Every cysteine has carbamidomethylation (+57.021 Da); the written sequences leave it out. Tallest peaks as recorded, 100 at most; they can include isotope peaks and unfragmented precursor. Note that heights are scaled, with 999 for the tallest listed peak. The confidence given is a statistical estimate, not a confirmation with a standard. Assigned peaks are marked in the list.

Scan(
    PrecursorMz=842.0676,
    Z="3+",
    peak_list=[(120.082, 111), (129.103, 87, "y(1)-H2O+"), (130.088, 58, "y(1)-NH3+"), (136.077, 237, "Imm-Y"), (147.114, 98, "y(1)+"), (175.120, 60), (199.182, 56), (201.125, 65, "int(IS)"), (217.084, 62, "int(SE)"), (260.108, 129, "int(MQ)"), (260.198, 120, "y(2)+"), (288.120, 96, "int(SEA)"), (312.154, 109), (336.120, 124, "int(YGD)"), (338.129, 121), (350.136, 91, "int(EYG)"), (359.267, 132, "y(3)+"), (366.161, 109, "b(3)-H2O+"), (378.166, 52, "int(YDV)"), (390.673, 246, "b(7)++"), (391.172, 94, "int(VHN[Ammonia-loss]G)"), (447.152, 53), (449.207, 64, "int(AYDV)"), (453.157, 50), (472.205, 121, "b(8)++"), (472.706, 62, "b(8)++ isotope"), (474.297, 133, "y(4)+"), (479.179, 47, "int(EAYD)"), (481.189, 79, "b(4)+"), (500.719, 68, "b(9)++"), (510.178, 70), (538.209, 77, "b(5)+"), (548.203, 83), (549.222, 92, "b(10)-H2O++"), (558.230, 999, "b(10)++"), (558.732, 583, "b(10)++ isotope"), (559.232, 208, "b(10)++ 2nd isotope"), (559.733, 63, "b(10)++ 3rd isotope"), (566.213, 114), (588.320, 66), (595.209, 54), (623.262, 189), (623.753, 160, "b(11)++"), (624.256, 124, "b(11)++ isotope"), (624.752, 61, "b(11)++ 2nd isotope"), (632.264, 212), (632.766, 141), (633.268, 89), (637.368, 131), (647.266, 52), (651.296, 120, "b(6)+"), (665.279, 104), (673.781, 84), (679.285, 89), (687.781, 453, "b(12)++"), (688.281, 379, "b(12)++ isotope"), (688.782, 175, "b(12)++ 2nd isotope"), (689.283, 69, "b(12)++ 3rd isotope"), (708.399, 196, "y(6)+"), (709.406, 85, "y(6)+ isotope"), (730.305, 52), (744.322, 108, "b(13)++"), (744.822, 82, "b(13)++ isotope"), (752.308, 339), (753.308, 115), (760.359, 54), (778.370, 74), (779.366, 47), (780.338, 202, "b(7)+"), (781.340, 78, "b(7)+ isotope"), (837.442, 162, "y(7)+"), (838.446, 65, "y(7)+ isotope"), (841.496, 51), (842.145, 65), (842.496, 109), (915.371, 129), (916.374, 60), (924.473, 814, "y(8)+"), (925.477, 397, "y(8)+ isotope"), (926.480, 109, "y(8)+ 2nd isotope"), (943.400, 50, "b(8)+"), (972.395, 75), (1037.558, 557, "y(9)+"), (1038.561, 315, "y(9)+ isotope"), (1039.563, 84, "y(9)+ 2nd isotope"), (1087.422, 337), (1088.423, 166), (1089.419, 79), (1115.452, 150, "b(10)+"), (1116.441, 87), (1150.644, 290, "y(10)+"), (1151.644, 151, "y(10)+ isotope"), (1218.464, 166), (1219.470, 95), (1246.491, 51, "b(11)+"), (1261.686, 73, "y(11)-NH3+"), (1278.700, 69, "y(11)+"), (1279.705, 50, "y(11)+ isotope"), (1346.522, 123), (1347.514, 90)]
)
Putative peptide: M[Oxidation]VHN[Ammonia-loss]GIEYGDMQLISEAYDVLK
Conf.: favoured
Runners-up: none in contention

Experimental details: Biological source: Arabidopsis thaliana. The sample: strain: Col-0; genotype: wild type; material: seedlings (cotyledons); treatment: lincomycin; time: 6 days after sowing; extract: soluble protein fraction. Cleavage enzyme: trypsin. The mass spectrometer was Q Exactive.